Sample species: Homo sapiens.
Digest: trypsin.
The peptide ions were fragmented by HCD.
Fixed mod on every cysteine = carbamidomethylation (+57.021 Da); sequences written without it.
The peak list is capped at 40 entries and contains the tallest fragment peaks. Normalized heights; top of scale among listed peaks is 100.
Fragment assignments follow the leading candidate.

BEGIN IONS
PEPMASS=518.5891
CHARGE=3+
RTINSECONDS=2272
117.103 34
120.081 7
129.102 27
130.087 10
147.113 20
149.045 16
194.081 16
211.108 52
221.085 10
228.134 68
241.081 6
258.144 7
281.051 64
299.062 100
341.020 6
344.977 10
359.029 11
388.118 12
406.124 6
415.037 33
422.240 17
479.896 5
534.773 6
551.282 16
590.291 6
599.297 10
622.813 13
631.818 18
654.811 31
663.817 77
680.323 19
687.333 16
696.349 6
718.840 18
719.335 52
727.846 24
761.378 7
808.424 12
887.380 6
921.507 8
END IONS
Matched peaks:
663.817,y10++
228.134,b2
211.108,b2-NH3
719.335,y11-NH3++
654.811,y10-H2O++
129.102,y1-H2O
727.846,y11++
147.113,y1
680.323,y5
631.818,y10-CH4SO++
718.840,y11-H2O++
422.240,y3
551.282,y4
808.424,y6
599.297,y9++
130.087,y1-NH3
921.507,y7
258.144,y2-NH3
120.081,immonium F
534.773,y8++
590.291,y9-H2O++
Leading candidate: VQEEM[+15.9949]LKEEFQK
Confidence in the match: confident
Modified residues: oxidation on M5
Chemical formula: C67H108N16O24S
Calculated monoisotopic mass: 1552.7443 Da
Share of listed intensity explained: 57%
Bond coverage: 10 of 11
Organism: Homo sapiens
Observed mass: 1552.745 Da